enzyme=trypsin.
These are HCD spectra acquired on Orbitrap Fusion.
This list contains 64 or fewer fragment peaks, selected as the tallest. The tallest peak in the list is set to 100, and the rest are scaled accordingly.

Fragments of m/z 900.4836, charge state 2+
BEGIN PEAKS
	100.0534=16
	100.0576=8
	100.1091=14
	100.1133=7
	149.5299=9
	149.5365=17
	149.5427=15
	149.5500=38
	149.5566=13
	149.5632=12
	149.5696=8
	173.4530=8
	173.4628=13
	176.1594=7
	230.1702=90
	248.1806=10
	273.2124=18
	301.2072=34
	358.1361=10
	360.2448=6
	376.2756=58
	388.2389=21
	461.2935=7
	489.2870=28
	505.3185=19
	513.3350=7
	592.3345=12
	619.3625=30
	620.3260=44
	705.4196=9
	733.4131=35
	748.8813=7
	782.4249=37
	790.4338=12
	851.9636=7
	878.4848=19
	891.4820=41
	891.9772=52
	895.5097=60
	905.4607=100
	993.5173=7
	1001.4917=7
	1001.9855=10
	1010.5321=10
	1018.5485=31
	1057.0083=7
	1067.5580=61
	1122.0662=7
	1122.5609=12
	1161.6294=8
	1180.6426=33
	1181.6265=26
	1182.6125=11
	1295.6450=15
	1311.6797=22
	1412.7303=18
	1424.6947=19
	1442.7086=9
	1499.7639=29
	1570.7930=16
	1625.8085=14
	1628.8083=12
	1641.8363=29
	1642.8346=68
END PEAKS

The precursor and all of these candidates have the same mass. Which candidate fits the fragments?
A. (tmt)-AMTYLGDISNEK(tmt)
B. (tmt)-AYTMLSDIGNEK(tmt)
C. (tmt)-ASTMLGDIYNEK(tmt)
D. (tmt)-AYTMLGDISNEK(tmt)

Answer: C ((tmt)-ASTMLGDIYNEK(tmt)).

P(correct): 99%
Peak assignments: {"intact tag": 230.1702, "a1": 273.2124, "b1": 301.2072, "a2": 360.2448, "y1": 376.2756, "b2": 388.2389, "a3": 461.2935, "b3": 489.2870, "y2": 505.3185, "a4": 592.3345, "y3": 619.3625, "b4": 620.3260, "a5": 705.4196, "b5": 733.4131, "y4": 782.4249, "b6": 790.4338, "y5-17": 878.4848, "precursor-18(2+)": 891.4820, "precursor-17(2+)": 891.9772, "y5": 895.5097, "b7": 905.4607, "y6-17": 993.5173, "y6": 1010.5321, "b8": 1018.5485, "y7": 1067.5580, "y8": 1180.6426, "b10": 1295.6450, "y9": 1311.6797, "y10": 1412.7303, "b11": 1424.6947, "y11": 1499.7639}